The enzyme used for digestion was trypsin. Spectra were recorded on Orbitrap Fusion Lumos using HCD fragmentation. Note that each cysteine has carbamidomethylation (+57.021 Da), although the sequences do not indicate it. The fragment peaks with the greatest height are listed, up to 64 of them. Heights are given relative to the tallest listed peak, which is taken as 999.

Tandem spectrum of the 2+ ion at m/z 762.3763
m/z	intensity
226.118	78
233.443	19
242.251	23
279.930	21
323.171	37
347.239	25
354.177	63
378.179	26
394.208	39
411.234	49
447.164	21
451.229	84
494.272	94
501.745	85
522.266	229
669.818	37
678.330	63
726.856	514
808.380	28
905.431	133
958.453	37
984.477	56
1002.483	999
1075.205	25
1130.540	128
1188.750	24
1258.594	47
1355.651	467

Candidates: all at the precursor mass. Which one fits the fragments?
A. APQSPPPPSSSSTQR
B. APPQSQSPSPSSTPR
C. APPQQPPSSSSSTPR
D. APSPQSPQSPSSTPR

The answer is C. Matched b and y fragment ions: 4 for A, 7 for B, 11 for C and 4 for D.

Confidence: firm
Explained peaks: 226.118 is int(PQ); 323.171 is int(PPQ); 354.177 is int(PQQ); 394.208 is b4; 451.229 is int(PPQQ); 494.272 is a5; 501.745 is y10 2+; 522.266 is b5; 669.818 is y13-NH3 2+; 678.330 is y13 2+; 726.856 is y14 2+; 808.380 is y8; 905.431 is y9; 984.477 is y10-H2O; 1002.483 is y10; 1130.540 is y11; 1258.594 is y12; 1355.651 is y13